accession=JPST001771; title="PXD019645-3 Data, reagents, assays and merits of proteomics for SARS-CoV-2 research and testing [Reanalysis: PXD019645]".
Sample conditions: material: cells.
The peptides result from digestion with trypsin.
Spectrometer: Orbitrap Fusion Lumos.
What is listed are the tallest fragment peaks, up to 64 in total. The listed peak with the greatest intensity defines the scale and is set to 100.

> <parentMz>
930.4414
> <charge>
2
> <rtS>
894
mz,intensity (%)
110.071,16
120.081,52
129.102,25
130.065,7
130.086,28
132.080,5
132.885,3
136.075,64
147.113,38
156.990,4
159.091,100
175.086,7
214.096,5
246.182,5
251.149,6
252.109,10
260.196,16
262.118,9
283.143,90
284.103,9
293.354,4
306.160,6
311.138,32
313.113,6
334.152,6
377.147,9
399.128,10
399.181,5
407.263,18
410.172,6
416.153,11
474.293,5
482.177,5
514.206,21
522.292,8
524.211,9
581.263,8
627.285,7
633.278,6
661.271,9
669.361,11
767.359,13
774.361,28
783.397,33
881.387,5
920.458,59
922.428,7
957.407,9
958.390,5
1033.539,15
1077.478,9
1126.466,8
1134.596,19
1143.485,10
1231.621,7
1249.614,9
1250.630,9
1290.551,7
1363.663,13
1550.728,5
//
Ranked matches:
1) YFWNDTIHNFDFLK (0.50)
2) YFWNDTLHNFDFLK (0.50)
These differ only by I and L, which have the same mass.
Observed mass: 1858.868 Da
Marked peaks, assuming the first: 147.113 -> y1 | 260.196 -> y2 | 407.263 -> y3 | 522.292 -> y4 | 669.361 -> y5 | 783.397 -> y6 | 920.458 -> y7 | 1033.539 -> y8 | 1134.596 -> y9 | 1249.614 -> y10 | 1363.663 -> y11 | 311.138 -> b2 | 1077.478 -> b8 | 129.102 -> y1-H2O | 130.086 -> y1-NH3 | 1231.621 -> y10-H2O | 283.143 -> a2 | 251.149 -> int(IH) | 252.109 -> int(HN) | 262.118 -> int(NF) | 306.160 -> int(FW-CO) | 334.152 -> int(FW) | 377.147 -> int(NFD) | 410.172 -> int(FDF) | 416.153 -> int(WND) | 514.206 -> int(HNFD) | 524.211 -> int(NFDF) | 110.071 -> immonium H | 120.081 -> immonium F | 136.075 -> immonium Y | 159.091 -> immonium W